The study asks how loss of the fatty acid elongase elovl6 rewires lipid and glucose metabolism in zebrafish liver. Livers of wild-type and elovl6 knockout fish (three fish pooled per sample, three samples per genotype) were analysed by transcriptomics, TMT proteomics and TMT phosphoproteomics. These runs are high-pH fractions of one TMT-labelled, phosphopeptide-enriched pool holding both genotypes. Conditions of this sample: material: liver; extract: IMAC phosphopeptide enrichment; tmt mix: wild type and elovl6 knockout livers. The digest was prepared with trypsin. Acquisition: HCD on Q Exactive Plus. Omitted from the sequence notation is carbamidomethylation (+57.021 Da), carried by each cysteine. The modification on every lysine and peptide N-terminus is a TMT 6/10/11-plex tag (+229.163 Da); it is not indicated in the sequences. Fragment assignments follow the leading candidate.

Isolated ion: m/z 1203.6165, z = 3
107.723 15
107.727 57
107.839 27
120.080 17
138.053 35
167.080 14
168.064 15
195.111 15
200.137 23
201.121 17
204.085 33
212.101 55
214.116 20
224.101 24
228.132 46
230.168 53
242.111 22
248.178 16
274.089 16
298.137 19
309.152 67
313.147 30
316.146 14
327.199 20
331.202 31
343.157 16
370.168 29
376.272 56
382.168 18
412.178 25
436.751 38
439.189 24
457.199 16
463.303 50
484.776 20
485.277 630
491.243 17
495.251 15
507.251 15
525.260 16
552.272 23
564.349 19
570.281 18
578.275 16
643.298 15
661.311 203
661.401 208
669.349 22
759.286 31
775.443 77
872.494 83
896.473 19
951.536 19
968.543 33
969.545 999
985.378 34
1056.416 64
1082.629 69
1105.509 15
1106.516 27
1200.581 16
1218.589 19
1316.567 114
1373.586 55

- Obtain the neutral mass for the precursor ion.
  3607.828 Da = 3 × (m/z − 1.00728).

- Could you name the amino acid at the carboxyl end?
  K = lysine.

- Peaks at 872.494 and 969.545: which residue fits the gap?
  Here the gap is 97.051, a match for proline (P) with its residue mass of 97.053.

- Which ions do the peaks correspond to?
  376.272 -> y1 +K | 463.303 -> y2 +S | 564.349 -> y3 +T | 661.401 -> y4 +P | 331.202 -> y4 2+ | 775.443 -> y5 +N | 872.494 -> y6 +P | 436.751 -> y6 2+ | 969.545 -> y7 +P | 485.277 -> y7 2+ | 1082.629 -> y8 +I | 491.243 -> b2 +TC | 578.275 -> b3 +S | 759.286 -> b4 +T[Phospho] | 985.378 -> b6 +PE | 1056.416 -> b7 +A | 1316.567 -> b9 +FL | 1373.586 -> b10 +G | 951.536 -> y7-H2O | 661.311 -> b4-H3PO4 | 1105.509 -> b8-H3PO4 | 1218.589 -> b9-H3PO4 | 195.111 -> int. PP | 200.137 -> int. NL-CO | 201.121 -> int. SL | 212.101 -> int. PN | 214.116 -> int. VN | 224.101 -> int. GPS-H2O | 228.132 -> int. NL | 242.111 -> int. GPS | 298.137 -> int. PEA | 309.152 -> int. PPN | 313.147 -> int. NPT | 316.146 -> int. LDS | 327.199 -> int. LVN | 343.157 -> int. NLD | 507.251 -> int. PPNPT | 120.080 -> immonium F | 230.168 -> cleaved tag

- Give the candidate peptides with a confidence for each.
  TCST[Phospho]PEAFLGPSGASLVNLDSLIPPNPTSK - 95%

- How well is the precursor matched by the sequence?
  We calculate m/z 1203.6156, so the error is +0.7 ppm.

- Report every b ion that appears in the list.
  b2, b3, b4, b6, b7, b9 and b10.

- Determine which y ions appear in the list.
  y1, y2, y3, y4, y5, y6, y7 and y8.

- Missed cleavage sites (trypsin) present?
  None present.